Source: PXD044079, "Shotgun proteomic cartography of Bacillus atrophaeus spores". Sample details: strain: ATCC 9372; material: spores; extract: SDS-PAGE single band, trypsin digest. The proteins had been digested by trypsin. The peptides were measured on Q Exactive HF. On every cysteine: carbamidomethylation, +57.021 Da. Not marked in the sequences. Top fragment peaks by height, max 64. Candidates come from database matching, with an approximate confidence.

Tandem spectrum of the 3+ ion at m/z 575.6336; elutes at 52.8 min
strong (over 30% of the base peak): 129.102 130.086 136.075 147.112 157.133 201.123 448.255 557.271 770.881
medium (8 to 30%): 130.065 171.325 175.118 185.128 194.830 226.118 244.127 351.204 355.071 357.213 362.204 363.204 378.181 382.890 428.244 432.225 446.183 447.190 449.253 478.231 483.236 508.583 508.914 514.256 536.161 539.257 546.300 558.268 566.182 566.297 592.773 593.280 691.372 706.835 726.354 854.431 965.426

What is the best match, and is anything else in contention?
- AIKDISDQYDKPGFK (very strong)

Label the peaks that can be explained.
{"129.102": "y1-H2O", "130.086": "y1-NH3", "136.075": "immonium Y", "147.112": "y1", "157.133": "a2", "185.128": "b2", "201.123": "int(IS)", "244.127": "int(KD)", "351.204": "y3", "357.213": "int(IKD)", "428.244": "b4", "448.255": "y4", "483.236": "y8-NH3²⁺", "514.256": "y13³⁺", "592.773": "y10²⁺", "593.280": "y10²⁺ 13C", "691.372": "y6", "706.835": "y12²⁺", "726.354": "b7-NH3", "770.881": "y13²⁺", "854.431": "y7"}